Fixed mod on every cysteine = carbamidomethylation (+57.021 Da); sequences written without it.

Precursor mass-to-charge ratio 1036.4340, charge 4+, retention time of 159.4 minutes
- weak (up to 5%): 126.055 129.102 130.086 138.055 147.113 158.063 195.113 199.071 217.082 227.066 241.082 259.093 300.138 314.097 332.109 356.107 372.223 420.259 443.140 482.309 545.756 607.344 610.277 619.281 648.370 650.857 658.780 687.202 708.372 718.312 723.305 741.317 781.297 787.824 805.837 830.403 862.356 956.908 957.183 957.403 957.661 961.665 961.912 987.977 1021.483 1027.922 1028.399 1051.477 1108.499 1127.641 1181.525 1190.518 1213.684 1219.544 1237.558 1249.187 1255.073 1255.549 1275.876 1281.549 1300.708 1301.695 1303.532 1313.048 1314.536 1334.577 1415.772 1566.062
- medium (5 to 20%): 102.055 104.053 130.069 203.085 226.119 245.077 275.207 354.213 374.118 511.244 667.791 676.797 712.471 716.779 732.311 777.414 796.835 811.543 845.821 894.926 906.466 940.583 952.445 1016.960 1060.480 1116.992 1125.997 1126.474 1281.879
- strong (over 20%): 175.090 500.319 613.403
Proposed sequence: MAPPPKEVEEDS[Phospho]EDEEMSEDEEDDSSGEEVVIPQKK (0.80) or MAPPPKEVEEDSEDEEMS[Phospho]EDEEDDSSGEEVVIPQKK (0.20)
The peaks do not settle the modification site.
From protein: Nucleolin (NCL, P19338)
Residues: 17-52
Organism: Homo sapiens
Precursor neutral mass: 4141.707 Da
Labelled peaks for the first candidate: 147.113 -> y1+, 275.207 -> y2+, 500.319 -> y4+, 613.403 -> y5+, 712.471 -> y6+, 811.543 -> y7+, 940.583 -> y8+, 1213.684 -> y11+, 607.344 -> y11++, 1300.708 -> y12+, 650.857 -> y12++, 708.372 -> y13++, 830.403 -> y15++, 894.926 -> y16++, 952.445 -> y17++, 1016.960 -> y18++, 1060.480 -> y19++, 1125.997 -> y20++, 1190.518 -> y21++, 203.085 -> b2+, 300.138 -> b3+, 129.102 -> y1-H2O+, 130.086 -> y1-NH3+, 482.309 -> y4-H2O+, 1051.477 -> y19-H2O++, 1116.992 -> y20-H2O++, 1181.525 -> y21-H2O++, 175.090 -> a2+, 195.113 -> internal PP, 199.071 -> internal SE-H2O, 217.082 -> internal SE, 226.119 -> internal PQ, 227.066 -> internal ED-H2O, 241.082 -> internal EE-H2O, 245.077 -> internal ED, 259.093 -> internal EE, 314.097 -> internal SED-H2O, 332.109 -> internal SED, 354.213 -> internal PQK, 356.107 -> internal EED-H2O, 374.118 -> internal EED, 420.259 -> internal PPPK, 648.370 -> internal PPPKEV, 102.055 -> immonium E, 104.053 -> immonium M

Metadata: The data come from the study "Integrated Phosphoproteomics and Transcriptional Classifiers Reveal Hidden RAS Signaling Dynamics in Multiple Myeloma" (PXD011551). The biological material was derived from Homo sapiens. The sample: health: multiple myeloma; strain: AMO-1; extract: phosphopeptide enrichment (Fe3+-IMAC). The proteins were cleaved with trypsin. MS2 spectra: HCD, acquired on Q Exactive Plus.